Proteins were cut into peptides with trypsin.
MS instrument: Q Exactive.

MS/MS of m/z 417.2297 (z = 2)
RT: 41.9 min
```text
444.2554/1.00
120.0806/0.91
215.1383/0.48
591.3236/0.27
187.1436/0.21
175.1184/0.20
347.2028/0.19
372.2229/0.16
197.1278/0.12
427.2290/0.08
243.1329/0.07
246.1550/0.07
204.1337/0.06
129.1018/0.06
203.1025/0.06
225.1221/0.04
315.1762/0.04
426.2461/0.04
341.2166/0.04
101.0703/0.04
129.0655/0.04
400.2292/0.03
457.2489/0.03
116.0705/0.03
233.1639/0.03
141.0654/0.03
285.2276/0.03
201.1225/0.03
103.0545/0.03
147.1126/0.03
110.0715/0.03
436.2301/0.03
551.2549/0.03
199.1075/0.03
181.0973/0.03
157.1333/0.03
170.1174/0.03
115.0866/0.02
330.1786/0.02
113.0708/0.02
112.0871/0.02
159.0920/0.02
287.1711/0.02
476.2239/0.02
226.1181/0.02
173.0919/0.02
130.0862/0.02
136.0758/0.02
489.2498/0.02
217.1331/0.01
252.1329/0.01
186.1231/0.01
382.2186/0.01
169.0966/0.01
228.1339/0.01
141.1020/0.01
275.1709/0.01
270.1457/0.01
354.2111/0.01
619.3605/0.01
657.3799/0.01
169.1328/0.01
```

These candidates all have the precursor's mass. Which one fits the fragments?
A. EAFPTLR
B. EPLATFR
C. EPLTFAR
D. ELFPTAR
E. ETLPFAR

D = ELFPTAR.

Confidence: secure, 99%
Fragment assignments: 112.0871 imm(R-NH3) | 120.0806 imm(F) | 173.0919 int TA | 175.1184 y1 | 181.0973 int PT-H2O | 199.1075 int PT | 215.1383 a2 | 225.1221 b2-H2O | 243.1329 b2 | 246.1550 y2 | 252.1329 int PTA-H2O | 270.1457 int PTA | 330.1786 y3-NH3 | 347.2028 y3 | 426.2461 y4-H2O | 427.2290 y4-NH3 | 444.2554 y4 | 591.3236 y5